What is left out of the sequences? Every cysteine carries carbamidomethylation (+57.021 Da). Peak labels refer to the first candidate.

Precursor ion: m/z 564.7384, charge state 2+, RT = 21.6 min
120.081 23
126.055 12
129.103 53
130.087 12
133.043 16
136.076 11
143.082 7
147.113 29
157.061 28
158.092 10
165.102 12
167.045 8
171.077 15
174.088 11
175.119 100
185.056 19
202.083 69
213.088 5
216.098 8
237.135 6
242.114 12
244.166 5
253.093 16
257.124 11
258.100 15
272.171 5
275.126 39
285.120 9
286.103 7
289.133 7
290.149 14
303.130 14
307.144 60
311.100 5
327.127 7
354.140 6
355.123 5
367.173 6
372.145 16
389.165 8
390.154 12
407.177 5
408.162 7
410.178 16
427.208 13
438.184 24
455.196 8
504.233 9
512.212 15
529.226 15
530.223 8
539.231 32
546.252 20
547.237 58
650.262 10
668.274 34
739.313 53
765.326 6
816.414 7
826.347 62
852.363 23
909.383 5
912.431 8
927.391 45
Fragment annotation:
| m/z | ion |
|---|---|
| 147.11 | y1 +K |
| 307.14 | y2 +C |
| 438.18 | y3 +M |
| 539.23 | y4 +T |
| 668.27 | y5 +E |
| 739.31 | y6 +A |
| 826.35 | y7 +S |
| 927.39 | y8 +T |
| 202.08 | b2 +SN |
| 303.13 | b3 +T |
| 129.10 | y1-18 |
| 130.09 | y1-17 |
| 289.13 | y2-18 |
| 650.26 | y5-18 |
| 909.38 | y8-18 |
| 455.20 | y8-18(2+) |
| 512.21 | y9-18(2+) |
| 185.06 | b2-17 |
| 285.12 | b3-18 |
| 286.10 | b3-17 |
| 174.09 | a2 |
| 216.10 | internal-NT |
| 389.17 | internal-TSAE |
| 133.04 | immonium C(cam) |
Suggested sequence: SNTSAETMCK
Assignment confidence: confident, 99%
Bond coverage: 8 of 9
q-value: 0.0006
Order not shown by the fragments: S1-N2

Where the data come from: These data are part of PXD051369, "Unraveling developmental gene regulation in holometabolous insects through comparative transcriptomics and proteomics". Taxonomy: Bombyx mori. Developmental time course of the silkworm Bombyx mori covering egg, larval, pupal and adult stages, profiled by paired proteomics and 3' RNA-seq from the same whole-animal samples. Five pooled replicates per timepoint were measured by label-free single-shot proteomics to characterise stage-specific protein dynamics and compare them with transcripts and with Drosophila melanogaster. Experimental condition: material: whole animal; time: pupa, day 3 post-pupation; stage: pupa. The protease used was trypsin. Data were collected with HCD fragmentation on Orbitrap Exploris 480.